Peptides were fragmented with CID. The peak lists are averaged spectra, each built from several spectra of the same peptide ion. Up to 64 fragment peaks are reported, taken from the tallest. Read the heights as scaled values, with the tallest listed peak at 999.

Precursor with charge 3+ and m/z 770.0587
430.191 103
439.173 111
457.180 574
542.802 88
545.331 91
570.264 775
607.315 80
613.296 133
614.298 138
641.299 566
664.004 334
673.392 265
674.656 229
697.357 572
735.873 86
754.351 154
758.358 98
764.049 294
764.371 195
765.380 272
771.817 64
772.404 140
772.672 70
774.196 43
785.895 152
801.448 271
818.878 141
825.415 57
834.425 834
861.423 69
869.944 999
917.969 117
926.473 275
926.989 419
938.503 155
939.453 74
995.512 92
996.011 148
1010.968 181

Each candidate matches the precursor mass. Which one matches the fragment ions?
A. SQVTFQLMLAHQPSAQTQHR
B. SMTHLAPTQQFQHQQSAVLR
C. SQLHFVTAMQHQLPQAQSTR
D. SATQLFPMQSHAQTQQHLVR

Answer: B

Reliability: secure, 99%
Matched peaks: b4-H2O 439.17; b4 457.18; y5 545.33; b5 570.26; y10(2+) 607.32; a6 613.30; b6 641.30; y6 673.39; y18(3+) 697.36; b13(2+) 754.35; precursor-H2O(3+) 764.05; precursor-NH3(3+) 764.37; y13(2+) 785.90; y7 801.45; y14-H2O(2+) 825.42; y14(2+) 834.43; y15-NH3(2+) 861.42; y15(2+) 869.94; y16-NH3(2+) 917.97; y16(2+) 926.47; y16(2+)+i 926.99; y8 938.50; b18(2+) 1010.97